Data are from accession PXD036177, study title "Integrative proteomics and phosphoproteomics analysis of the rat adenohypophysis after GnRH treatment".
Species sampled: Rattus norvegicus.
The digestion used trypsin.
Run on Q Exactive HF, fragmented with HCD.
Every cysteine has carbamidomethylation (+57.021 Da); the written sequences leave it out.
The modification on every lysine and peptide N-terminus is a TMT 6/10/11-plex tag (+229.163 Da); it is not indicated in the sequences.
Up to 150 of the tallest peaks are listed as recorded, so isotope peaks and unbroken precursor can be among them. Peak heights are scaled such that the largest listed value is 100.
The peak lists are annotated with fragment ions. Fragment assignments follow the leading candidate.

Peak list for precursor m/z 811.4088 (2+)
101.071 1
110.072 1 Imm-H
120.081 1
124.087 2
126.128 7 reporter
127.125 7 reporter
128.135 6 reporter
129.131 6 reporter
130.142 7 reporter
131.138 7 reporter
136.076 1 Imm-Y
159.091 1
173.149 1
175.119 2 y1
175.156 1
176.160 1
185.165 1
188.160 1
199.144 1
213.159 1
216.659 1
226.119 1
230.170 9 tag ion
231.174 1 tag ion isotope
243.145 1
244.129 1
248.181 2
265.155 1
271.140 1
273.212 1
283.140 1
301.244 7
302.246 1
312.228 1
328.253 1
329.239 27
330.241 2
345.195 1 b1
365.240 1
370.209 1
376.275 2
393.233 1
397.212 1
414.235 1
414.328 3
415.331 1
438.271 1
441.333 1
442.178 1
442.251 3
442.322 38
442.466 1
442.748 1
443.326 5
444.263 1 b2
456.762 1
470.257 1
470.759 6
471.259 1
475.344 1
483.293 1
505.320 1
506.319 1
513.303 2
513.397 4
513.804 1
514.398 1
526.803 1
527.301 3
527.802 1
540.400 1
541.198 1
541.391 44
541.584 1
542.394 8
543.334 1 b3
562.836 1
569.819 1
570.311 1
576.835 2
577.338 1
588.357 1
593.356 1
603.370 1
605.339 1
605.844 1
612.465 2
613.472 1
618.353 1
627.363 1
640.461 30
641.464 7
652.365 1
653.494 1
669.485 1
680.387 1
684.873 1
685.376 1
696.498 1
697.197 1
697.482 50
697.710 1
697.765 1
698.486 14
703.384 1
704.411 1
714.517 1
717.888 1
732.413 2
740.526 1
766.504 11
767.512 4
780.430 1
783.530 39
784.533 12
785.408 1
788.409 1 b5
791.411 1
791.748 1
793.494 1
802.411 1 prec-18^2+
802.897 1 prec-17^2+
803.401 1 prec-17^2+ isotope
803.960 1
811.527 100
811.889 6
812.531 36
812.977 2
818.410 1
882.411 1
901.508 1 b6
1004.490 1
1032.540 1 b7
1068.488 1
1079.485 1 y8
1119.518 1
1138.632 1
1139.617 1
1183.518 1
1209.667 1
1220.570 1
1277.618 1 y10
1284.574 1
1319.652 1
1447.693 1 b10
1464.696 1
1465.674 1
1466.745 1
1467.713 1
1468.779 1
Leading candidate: DVVNMLMYHDR, probability 0.60